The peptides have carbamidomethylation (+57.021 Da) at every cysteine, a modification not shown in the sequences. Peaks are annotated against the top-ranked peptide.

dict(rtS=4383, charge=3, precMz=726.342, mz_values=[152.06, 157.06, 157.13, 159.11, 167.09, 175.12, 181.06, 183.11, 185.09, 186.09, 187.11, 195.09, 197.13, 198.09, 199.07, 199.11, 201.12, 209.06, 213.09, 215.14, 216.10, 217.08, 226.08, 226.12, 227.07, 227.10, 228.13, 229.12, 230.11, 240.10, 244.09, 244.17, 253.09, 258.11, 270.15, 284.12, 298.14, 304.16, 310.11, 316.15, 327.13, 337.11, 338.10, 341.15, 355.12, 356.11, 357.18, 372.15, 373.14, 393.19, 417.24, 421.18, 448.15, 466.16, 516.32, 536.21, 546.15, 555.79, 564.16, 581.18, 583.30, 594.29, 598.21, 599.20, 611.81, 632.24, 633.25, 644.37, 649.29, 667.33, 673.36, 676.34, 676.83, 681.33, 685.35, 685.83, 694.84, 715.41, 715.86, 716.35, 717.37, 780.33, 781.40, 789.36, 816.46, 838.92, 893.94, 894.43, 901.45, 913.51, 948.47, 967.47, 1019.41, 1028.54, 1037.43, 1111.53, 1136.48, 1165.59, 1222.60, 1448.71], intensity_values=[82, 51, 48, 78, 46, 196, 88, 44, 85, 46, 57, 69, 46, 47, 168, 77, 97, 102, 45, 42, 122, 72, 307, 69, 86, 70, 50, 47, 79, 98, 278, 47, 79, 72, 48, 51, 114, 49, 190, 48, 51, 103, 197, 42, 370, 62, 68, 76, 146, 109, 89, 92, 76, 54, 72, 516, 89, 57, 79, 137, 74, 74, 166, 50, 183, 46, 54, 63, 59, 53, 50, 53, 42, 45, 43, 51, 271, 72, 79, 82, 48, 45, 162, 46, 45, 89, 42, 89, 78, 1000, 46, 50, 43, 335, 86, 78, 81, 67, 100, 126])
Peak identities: 175.12 [y1 +R], 304.16 [y2 +E], 417.24 [y3 +I], 516.32 [y4 +V], 644.37 [y5 +Q], 715.41 [y6 +A], 816.46 [y7 +T], 913.51 [y8 +P], 1028.54 [y9 +D], 1165.59 [y10 +H], 583.30 [y10++], 1222.60 [y11 +G], 611.81 [y11++], 676.34 [y12++ +E], 1448.71 [y13 +P], 781.40 [y14++ +I], 838.92 [y15++ +D], 967.47 [y17++ +EQ], 244.09 [b2 +EN], 373.14 [b3 +E], 667.33 [y12-H2O++], 715.86 [y13-H2O++], 716.35 [y13-NH3++], 893.94 [y16-H2O++], 894.43 [y16-NH3++], 226.08 [b2-H2O], 227.07 [b2-NH3], 355.12 [b3-H2O], 356.11 [b3-NH3], 598.21 [b5-H2O], 599.20 [b5-NH3], 216.10 [a2], 167.09 [internal GH-CO], 185.09 [internal DP-CO], 195.09 [internal GH], 199.11 [internal PT], 201.12 [internal DI-CO], 213.09 [internal DP], 227.10 [internal PE], 228.13 [internal QV], 229.12 [internal DI], 230.11 [internal EQ-CO], 240.10 [internal EQ-H2O], 253.09 [internal HD], 258.11 [internal EQ], 270.15 [internal PTA], 284.12 [internal PEG], 310.11 [internal GHD], 357.18 [internal QDI], 372.15 [internal NEQ], 421.18 [internal PEGH], 536.21 [internal PEGHD]
Match: ENEQDIPEGHDPTAQVIER
Posterior probability: 99%
PTMs: none; Chemical formula: C90H141N27O36; Monoisotopic mass: 2176.0033 Da; Share of listed intensity explained: 66%; Bond coverage: 17 of 18; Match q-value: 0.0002

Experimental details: The study's record names Caenorhabditis elegans and Homo sapiens. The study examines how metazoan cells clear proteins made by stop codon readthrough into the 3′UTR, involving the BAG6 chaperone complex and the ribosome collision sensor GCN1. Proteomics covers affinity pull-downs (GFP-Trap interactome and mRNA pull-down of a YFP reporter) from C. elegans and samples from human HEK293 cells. Proteins were cut into peptides with trypsin. Acquired on Q Exactive HF with HCD.